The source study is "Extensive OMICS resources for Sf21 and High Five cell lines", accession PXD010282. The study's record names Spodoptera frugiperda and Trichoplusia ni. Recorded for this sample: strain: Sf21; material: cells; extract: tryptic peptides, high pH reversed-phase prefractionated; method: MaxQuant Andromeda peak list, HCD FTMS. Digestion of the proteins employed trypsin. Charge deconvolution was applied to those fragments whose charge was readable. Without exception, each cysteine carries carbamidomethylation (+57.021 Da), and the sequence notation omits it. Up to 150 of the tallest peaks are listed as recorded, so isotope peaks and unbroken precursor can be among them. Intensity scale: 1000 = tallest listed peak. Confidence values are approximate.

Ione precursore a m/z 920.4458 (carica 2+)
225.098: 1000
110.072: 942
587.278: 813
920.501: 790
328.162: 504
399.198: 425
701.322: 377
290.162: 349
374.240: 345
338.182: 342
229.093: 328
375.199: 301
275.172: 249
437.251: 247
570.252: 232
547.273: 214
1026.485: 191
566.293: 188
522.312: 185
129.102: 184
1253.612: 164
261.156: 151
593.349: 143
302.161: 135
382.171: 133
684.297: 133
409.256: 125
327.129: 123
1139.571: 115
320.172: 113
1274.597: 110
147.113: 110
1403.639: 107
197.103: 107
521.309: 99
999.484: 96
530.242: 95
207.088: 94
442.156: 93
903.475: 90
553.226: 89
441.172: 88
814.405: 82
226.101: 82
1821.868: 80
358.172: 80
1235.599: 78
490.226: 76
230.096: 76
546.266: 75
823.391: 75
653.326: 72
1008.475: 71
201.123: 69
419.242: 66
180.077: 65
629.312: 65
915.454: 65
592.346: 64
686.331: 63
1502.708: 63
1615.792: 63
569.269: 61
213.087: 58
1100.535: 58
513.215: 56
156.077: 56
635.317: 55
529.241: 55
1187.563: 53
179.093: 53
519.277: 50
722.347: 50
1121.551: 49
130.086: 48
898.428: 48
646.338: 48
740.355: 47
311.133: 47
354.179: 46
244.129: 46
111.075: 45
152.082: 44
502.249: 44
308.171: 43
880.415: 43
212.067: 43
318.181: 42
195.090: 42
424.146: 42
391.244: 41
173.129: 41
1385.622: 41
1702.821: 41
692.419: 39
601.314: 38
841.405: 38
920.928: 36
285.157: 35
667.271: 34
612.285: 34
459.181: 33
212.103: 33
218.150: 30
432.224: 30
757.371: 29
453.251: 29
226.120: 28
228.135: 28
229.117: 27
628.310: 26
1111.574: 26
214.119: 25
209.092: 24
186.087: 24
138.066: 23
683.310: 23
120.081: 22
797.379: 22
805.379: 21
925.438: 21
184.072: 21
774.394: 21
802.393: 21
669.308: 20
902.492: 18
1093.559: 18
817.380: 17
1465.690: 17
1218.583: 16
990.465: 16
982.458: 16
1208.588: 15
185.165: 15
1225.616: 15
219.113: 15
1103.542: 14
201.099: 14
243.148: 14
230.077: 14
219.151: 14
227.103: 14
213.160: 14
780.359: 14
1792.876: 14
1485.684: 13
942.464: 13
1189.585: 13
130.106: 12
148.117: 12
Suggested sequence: HSLVESSTGQINPDNNK, 0.99
PTMs: none
Elemental formula: C75H122N24O30
Calculated monoisotopic mass: 1838.8759 Da
Mass error: +0.6 ppm
Cleavages seen: 16 of 16
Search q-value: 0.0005
Order taken from the database: none
Ion assignments: 147.113 (y1), 261.156 (y2), 375.199 (y3), 490.226 (y4), 587.278 (y5), 701.322 (y6), 814.405 (y7), 942.464 (y8), 999.484 (y9), 1100.535 (y10), 1187.563 (y11), 1274.597 (y12), 1403.639 (y13), 1502.708 (y14), 1615.792 (y15), 1702.821 (y16), 225.098 (b2), 338.182 (b3), 437.251 (b4), 566.293 (b5), 653.326 (b6), 740.355 (b7), 841.405 (b8), 898.428 (b9), 1026.485 (b10), 1139.571 (b11), 1253.612 (b12), 1465.690 (b14), 129.102 (y1-H2O), 130.086 (y1-NH3), 244.129 (y2-NH3), 358.172 (y3-NH3), 569.269 (y5-H2O), 570.252 (y5-NH3), 683.310 (y6-H2O), 684.297 (y6-NH3), 797.379 (y7-NH3), 925.438 (y8-NH3), 982.458 (y9-NH3), 1385.622 (y13-H2O), 1485.684 (y14-NH3), 207.088 (b2-H2O), 320.172 (b3-H2O), 419.242 (b4-H2O), 635.317 (b6-H2O), 722.347 (b7-H2O), 823.391 (b8-H2O), 880.415 (b9-H2O), 1008.475 (b10-H2O), 1121.551 (b11-H2O), 1235.599 (b12-H2O), 197.103 (a2), 409.256 (a4), 1111.574 (a11), 1225.616 (a12), 173.129 (internal SL-CO), 185.165 (internal LV-CO), 186.087 (internal GQ), 201.099 (internal NN-CO), 201.123 (internal SL), 212.103 (internal NP), 213.087 (internal PD), 213.160 (internal LV), 228.135 (internal IN), 229.093 (internal NN), 229.117 (internal VE), 230.077 (internal DN), 327.129 (internal NPD), 441.172 (internal NPDN), 110.072 (H immonium), 111.075 (H immonium 13C), 130.106 (y1-H2O 13C), 148.117 (y1 13C), 226.101 (b2 13C), 227.103 (b2 13C2), 230.096 (internal NN 13C)